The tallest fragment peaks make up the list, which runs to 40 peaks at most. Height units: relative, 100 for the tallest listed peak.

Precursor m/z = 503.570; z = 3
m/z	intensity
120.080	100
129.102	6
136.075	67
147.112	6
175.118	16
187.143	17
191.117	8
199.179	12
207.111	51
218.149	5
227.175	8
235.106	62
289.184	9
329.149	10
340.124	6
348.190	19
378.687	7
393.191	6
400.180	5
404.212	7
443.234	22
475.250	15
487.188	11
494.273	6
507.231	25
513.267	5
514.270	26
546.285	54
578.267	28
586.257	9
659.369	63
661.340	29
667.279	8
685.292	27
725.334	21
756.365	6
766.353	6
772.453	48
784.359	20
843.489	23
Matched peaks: 175.118: y1 +R; 393.191: y3 +AM(+15.99); 507.231: y4 +N; 578.267: y5 +A; 725.334: y6 +F; 685.292: b6; 784.359: b7 +V; 443.234: y4-CH4SO; 514.270: y5-CH4SO; 661.340: y6-CH4SO; 667.279: b6-H2O; 766.353: b7-H2O; 756.365: a7; 340.124: int. HSD; 487.188: int. HSDF; 120.080: imm(F)
Candidates, best first:
* TPHSDFVFANAM(+15.99)R (confident)
Formula: C66H97N19O20S | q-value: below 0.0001 | Protein: NADH dehydrogenase [ubiquinone] 1 alpha subcomplex subunit 10, mitochondrial (nuo-4, Q21233) | Location: 180-192 | Observed mass: 1507.688 Da

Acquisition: organism=Caenorhabditis elegans. Sample details: material: embryos; treatment: heat stress (26 °C); extract: GFP-Trap immunoprecipitation. The digestion used trypsin. Instrument: Orbitrap Exploris 480, HCD.